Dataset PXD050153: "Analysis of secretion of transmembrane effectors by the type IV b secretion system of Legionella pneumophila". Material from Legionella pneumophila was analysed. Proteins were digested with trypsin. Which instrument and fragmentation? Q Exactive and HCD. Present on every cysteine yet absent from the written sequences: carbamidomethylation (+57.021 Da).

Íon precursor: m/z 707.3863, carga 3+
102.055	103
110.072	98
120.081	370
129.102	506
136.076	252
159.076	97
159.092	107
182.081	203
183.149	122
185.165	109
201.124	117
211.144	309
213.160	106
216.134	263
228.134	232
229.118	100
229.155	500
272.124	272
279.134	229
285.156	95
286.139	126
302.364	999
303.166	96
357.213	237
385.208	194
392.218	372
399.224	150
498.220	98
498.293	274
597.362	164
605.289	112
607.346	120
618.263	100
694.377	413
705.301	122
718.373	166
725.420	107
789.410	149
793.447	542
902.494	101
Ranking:
1) VGDIIVQFNNNIVSSKPLY (0.99)
PTMs: none
Molecular formula: C97H154N24O29
Calculated monoisotopic mass: 2119.1314 Da
Precursor error: +2.7 ppm
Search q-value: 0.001
Observed mass: 2119.137 Da
Termini: one end was not made by the enzyme
Order taken from the database: V1-D3, F8-I12, S15-K16, P17-L18
Peak annotations: 793.45 (y7); 129.10 (a2); 694.38 (y6); 392.22 (y3); 120.08 (imm F); 211.14 (int PL); 498.29 (b5); 272.12 (b3); 216.13 (int SK); 136.08 (imm Y); 357.21 (a4); 228.13 (int VQ); 182.08 (y1); 385.21 (b4); 597.36 (b6); 399.22 (int GDII); 286.14 (int GDI); 183.15 (int PL-CO); 607.35 (y5); 201.12 (int DI-CO); 185.17 (int IV-CO); 725.42 (b7); 213.16 (int IV); 229.12 (int DI); 303.17 (int SSK); 285.16 (int SSK-H2O)